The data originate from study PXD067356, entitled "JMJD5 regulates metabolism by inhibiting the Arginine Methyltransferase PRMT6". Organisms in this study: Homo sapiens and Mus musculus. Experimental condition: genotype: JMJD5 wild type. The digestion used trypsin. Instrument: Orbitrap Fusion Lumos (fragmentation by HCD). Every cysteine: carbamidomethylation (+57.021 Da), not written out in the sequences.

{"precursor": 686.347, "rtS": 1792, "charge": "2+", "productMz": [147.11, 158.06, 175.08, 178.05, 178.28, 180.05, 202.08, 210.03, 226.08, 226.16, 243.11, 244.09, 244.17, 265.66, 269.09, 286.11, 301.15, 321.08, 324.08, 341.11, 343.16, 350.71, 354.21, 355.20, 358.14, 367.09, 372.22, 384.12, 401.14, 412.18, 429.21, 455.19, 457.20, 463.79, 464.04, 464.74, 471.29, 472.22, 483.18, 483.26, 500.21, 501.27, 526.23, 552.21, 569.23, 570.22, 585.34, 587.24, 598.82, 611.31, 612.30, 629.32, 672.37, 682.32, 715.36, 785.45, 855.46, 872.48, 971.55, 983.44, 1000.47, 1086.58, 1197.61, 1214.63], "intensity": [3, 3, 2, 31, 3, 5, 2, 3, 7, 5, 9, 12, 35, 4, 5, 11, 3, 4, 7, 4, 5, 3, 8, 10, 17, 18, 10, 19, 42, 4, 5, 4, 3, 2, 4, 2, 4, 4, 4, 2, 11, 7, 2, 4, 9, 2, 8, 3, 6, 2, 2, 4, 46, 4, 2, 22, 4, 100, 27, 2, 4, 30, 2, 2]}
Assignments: y(1) 147.11, y(2) 244.17, y(3) 372.22, y(4) 471.29, y(5) 585.34, y(6) 672.37, y(7) 785.45, y(8) 872.48, y(9) 971.55, y(10) 1086.58, y(11) 1214.63, b(1) 158.06, b(2) 286.11, b(3) 401.14, b(4) 500.21, b(5) 587.24, b(9) 1000.47, y(2)-H2O 226.16, y(3)-H2O 354.21, y(3)-NH3 355.20, y(8)-NH3 855.46, y(11)-NH3 1197.61, y(11)-H2O++ 598.82, b(2)-NH3 269.09, b(3)-NH3 384.12, b(4)-NH3 483.18, b(5)-H2O 569.23, b(5)-NH3 570.22, b(6)-H2O 682.32, b(9)-NH3 983.44, a(4) 472.22, internal SN 202.08, internal QD 244.09, internal SNV 301.15, internal QDV 343.16, internal SNVQ 429.21
Peptide: (+43.01)-NQDVSISNVQPK (highly likely)
Mods: carbamylation on the N-terminus
Chemical formula: C56H94N18O22
Calculated mass: 1370.6790 Da
Matched intensity: 75%
Bonds covered: 11 of 11
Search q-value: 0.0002
Protein: RNA-binding protein 33 (RBM33, Q96EV2)
Position in protein: 878-889